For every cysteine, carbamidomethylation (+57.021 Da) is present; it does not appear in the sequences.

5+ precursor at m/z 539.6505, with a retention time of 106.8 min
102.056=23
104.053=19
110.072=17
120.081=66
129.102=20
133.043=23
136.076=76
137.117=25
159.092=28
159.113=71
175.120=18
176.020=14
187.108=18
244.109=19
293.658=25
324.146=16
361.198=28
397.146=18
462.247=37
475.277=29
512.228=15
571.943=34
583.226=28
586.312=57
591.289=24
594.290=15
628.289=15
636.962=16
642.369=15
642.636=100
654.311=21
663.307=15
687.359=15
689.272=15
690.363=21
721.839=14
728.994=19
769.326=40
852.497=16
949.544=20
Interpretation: SVWHGSDPN(deam)GRRLTESYCETWR [0.85]
Mods: deamidation on N9
Calculated monoisotopic mass: 2693.2041 Da
Intensity explained: 55%
Backbone bonds with an ion: 9 of 21
Organism: Homo sapiens
Order not shown by the fragments: S1-V2, W3-H4, G5-D7, P8-N9, G10-S16, Y17-C18
Ions assigned: immonium E at 102.06 | immonium H at 110.07 | immonium C(cam) at 133.04 | immonium Y at 136.08 | immonium W at 159.09 | a2+ at 159.11 | y1+ at 175.12 | b2+ at 187.11 | WH internal at 324.15 | y2+ at 361.20 | HGSD internal at 397.15 | y3+ at 462.25 | y13+++ at 571.94 | y4+ at 591.29 | b16+++ at 594.29 | y15+++ at 642.64 | y18+++ at 728.99 | b7+ at 769.33

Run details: Sample organism: Homo sapiens. Sample details: material: FFPE prostate tissue; extract: whole cell protein extract; method: super-SILAC spike-in, SAX fractionation, Q Exactive. Proteins were proteolysed with trypsin. Ions fragmented via HCD.